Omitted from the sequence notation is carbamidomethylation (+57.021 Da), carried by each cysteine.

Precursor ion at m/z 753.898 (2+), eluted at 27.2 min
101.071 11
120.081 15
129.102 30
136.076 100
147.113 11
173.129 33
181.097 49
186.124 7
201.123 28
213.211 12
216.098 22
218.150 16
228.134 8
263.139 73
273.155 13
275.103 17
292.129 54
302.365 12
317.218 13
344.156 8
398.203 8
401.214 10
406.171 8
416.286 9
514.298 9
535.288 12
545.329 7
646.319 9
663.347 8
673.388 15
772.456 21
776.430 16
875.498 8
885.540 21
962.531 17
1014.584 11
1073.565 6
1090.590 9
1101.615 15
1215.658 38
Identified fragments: 147.113 -> y1 | 218.150 -> y2 | 317.218 -> y3 | 416.286 -> y4 | 545.329 -> y5 | 673.388 -> y6 | 772.456 -> y7 | 885.540 -> y8 | 1014.584 -> y9 | 1101.615 -> y10 | 1215.658 -> y11 | 292.129 -> b2 | 406.171 -> b3 | 129.102 -> y1-H2O | 201.123 -> y2-NH3 | 275.103 -> b2-NH3 | 228.134 -> internal VQ | 101.071 -> imm(Q) | 136.076 -> imm(Y)
Proposed sequence: YQNSELVQEVVAK (confidence 0.90)
PTMs: none
Formula: C66H107N17O23
Calculated mass: 1505.7726 Da
Backbone bonds with an ion: 11 of 12
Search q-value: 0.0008
Organism: Legionella pneumophila
Precursor neutral mass: 1505.781 Da
Stretches of unproven order: Y1-Q2

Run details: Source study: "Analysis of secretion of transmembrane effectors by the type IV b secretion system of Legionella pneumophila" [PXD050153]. The origin of the sample is Legionella pneumophila. Digested with trypsin. How were the spectra acquired? On Q Exactive, using HCD.